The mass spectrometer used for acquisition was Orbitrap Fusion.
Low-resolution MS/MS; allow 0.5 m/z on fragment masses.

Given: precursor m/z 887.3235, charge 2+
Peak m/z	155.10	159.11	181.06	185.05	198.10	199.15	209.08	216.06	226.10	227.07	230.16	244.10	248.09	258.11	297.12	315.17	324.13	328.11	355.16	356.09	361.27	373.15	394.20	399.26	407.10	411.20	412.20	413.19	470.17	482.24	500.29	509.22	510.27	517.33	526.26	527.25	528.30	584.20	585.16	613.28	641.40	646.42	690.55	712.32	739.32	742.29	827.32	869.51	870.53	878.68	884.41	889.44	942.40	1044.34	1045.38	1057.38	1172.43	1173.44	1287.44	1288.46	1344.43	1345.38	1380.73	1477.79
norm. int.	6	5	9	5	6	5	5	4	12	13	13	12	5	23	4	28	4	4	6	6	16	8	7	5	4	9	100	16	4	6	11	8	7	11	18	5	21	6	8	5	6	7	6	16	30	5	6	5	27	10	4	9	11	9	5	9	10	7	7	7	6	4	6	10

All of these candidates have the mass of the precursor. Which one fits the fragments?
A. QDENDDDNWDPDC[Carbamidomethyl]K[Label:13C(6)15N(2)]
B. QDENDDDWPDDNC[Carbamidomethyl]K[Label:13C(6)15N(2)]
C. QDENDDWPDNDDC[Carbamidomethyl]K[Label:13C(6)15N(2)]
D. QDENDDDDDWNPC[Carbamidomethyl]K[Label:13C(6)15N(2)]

Answer: D
Matched b and y ions: 10 for A, 9 for B, 8 for C and 12 for D.

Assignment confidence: 99%
What each peak is: 155.10 is y1 | 159.11 is imm. W | 216.06 is a2 | 226.10 is b2-H2O | 227.07 is b2-NH3 | 244.10 is b2 | 297.12 is y2-H2O | 315.17 is y2 | 355.16 is b3-H2O | 356.09 is b3-NH3 | 373.15 is b3 | 394.20 is y3-H2O | 412.20 is y3 | 413.19 is y3+i | 470.17 is b4-NH3 | 509.22 is y4-NH3 | 526.26 is y4 | 527.25 is y4+i | 584.20 is b5-H2O | 585.16 is b5-NH3 | 712.32 is y5 | 827.32 is y6 | 942.40 is y7 | 1044.34 is b9-H2O | 1057.38 is y8 | 1172.43 is y9 | 1173.44 is y9+i | 1287.44 is y10 | 1344.43 is b11-H2O